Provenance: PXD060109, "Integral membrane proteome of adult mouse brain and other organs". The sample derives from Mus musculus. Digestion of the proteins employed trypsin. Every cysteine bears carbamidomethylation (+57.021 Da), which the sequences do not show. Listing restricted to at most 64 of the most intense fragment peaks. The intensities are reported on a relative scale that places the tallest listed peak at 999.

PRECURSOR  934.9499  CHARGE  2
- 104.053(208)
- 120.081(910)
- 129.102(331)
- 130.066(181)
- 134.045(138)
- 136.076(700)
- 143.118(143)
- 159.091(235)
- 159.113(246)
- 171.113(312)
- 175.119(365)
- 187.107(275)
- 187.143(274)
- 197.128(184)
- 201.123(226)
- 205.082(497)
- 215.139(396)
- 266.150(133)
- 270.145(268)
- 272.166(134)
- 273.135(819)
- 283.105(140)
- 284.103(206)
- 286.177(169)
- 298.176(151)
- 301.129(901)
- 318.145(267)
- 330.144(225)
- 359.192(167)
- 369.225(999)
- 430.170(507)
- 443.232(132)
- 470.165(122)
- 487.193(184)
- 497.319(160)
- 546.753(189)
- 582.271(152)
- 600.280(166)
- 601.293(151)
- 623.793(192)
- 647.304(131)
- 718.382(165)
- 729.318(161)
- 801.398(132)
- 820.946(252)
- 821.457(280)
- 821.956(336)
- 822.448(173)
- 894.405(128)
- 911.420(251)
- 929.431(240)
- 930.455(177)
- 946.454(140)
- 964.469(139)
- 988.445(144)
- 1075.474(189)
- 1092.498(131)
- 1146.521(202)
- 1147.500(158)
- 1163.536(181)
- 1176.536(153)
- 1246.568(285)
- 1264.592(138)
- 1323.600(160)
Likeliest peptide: NWEGLESLYATLTSVAD
Probability: 99%
PTMs: none
Elemental formula: C83H125N19O30
Theoretical neutral mass: 1867.8840 Da
Share of listed intensity explained: 39%
Source protein: Dehydrogenase/reductase SDR family member 7C (Dhrs7c, Q8CHS7)
Residues: 70-86
Protein's organism: Mus musculus
Precursor neutral mass: 1867.885 Da
Residues whose order the peaks leave open: N1-W2, S7-L8, L12-V15
Annotated peaks:
* 134.05 = y1
* 205.08 = y2
* 301.13 = b2
* 430.17 = b3
* 487.19 = b4
* 600.28 = b5
* 729.32 = b6
* 929.43 = b8
* 1092.50 = b9
* 1163.54 = b10
* 1264.59 = b11
* 284.10 = b2-NH3
* 470.17 = b4-NH3
* 582.27 = b5-H2O
* 911.42 = b8-H2O
* 1075.47 = b9-NH3
* 1246.57 = b11-H2O
* 273.14 = a2
* 286.18 = internal ATL
* 359.19 = internal TSVA
* 136.08 = imm. Y
* 159.09 = imm. W